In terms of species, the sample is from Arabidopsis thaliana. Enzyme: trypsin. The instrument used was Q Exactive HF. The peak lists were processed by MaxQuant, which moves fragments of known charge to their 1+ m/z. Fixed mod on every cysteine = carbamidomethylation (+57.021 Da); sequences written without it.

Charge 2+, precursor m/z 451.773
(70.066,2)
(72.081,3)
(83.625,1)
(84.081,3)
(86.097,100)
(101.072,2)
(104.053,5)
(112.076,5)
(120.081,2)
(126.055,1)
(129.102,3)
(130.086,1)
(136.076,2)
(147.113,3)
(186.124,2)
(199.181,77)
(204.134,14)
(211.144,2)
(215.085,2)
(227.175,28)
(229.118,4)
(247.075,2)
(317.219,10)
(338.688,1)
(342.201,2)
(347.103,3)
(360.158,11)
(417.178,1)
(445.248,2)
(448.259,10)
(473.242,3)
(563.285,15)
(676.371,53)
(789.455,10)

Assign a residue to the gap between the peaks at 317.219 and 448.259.
The gap is 131.040, which matches methionine (M), residue mass 131.040.

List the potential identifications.
LLLDMLGK - very high

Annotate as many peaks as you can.
immonium K-17 (84.081); immonium L/I (86.097); immonium M (104.053); y1-18 (129.102); y1-17 (130.086); y1 (147.113); y2-18 (186.124); a2 (199.181); y2 (204.134); b2 (227.175); LD internal (229.118); DM internal (247.075); y3 (317.219); y6(2+) (338.688); LLD internal (342.201); LDM internal (360.158); DMLG internal (417.178); y4 (448.259); LLDM internal (473.242); y5 (563.285); y6 (676.371); y7 (789.455)